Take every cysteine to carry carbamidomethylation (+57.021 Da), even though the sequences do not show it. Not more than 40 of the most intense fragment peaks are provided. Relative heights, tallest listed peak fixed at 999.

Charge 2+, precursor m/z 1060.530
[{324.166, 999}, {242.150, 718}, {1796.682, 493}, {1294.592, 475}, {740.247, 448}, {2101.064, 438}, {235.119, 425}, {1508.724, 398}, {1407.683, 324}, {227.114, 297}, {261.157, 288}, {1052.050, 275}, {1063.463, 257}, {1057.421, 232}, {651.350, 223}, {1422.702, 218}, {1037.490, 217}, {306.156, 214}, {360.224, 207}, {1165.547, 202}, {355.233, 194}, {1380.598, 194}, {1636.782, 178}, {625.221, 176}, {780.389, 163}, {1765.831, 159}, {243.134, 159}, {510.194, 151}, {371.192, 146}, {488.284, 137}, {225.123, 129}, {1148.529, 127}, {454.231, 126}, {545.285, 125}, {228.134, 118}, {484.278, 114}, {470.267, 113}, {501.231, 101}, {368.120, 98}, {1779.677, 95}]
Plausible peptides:
#1 IQLEQTLEQEQEYQVNK (99%)
Modifications: none | Theoretical neutral mass: 2119.0433 Da | Explained intensity: 46% | Bond coverage: 13 of 16 | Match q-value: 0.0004 | Precursor neutral mass: 2119.045 Da | Order not fixed by the main ion series: I1-Q2, E10-Q11, N16-K17
Ion assignments: 261.157 (y(2)), 360.224 (y(3)), 488.284 (y(4)), 651.350 (y(5)), 780.389 (y(6)), 1037.490 (y(8)), 1165.547 (y(9)), 1294.592 (y(10)), 1407.683 (y(11)), 1508.724 (y(12)), 1636.782 (y(13)), 1765.831 (y(14)), 242.150 (b(2)), 355.233 (b(3)), 484.278 (b(4)), 1148.529 (y(9)-NH3), 225.123 (b(2)-NH3), 228.134 (internal QV), 243.134 (internal LE), 371.192 (internal QLE)

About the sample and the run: Source organism: Nematostella vectensis. Digestion of the proteins employed trypsin. Instrument of acquisition: Q Exactive. These are deconvoluted peaks, so an ion of higher charge, the precursor included, can appear at its 1+ m/z.